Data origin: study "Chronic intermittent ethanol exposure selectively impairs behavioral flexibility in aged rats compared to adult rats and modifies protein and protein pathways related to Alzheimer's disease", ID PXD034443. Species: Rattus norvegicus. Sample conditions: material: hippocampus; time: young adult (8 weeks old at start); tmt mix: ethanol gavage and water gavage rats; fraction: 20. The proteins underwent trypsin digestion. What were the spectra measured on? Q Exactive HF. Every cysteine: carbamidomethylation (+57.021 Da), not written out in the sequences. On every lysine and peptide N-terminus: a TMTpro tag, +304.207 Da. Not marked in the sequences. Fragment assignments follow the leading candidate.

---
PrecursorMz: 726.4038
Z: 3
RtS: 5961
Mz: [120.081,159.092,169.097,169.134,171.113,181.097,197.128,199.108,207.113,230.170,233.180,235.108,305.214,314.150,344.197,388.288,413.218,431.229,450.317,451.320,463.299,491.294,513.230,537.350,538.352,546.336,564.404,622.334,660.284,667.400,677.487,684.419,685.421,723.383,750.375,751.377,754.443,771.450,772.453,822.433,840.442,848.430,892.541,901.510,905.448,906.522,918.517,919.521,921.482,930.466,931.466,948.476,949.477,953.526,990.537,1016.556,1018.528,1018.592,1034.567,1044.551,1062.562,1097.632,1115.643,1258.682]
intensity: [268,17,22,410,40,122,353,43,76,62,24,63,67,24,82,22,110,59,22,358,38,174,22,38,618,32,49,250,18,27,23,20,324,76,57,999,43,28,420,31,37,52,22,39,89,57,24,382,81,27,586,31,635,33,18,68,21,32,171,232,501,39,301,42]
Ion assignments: 451.32 -> y1, 538.35 -> y2, 685.42 -> y3, 772.45 -> y4, 919.52 -> y5, 1018.59 -> y6, 1115.64 -> y7, 491.29 -> b1, 622.33 -> b2, 751.38 -> b3, 848.43 -> b4, 949.48 -> b5, 1062.56 -> b6, 1258.68 -> b8, 754.44 -> y4-H2O, 901.51 -> y5-H2O, 1097.63 -> y7-H2O, 931.47 -> b5-H2O, 1044.55 -> b6-H2O, 463.30 -> a1, 723.38 -> a3, 921.48 -> a5, 1034.57 -> a6, 169.13 -> internal-PV-CO, 171.11 -> internal-PT-CO, 181.10 -> internal-PT-H2O, 197.13 -> internal-PV, 199.11 -> internal-PT, 207.11 -> internal-FS-CO, 235.11 -> internal-FS, 344.20 -> internal-PVF, 431.23 -> internal-PVFS, 120.08 -> immonium F, 159.09 -> immonium W, 305.21 -> cleaved tag
Top hit: WMEPTIPVFSFSK, 99%
Modifications: only the fixed ones
Chemical formula: C92[13C]14H159N17[15N]4O25S
Theoretical neutral mass: 2176.1888 Da
Error: +0.4 ppm
Source protein: Protein O-glucosyltransferase 1 (Poglut1, G3V9D0)
Position in protein: 140-152
Measured neutral mass: 2176.190 Da
Stretches of unproven order: none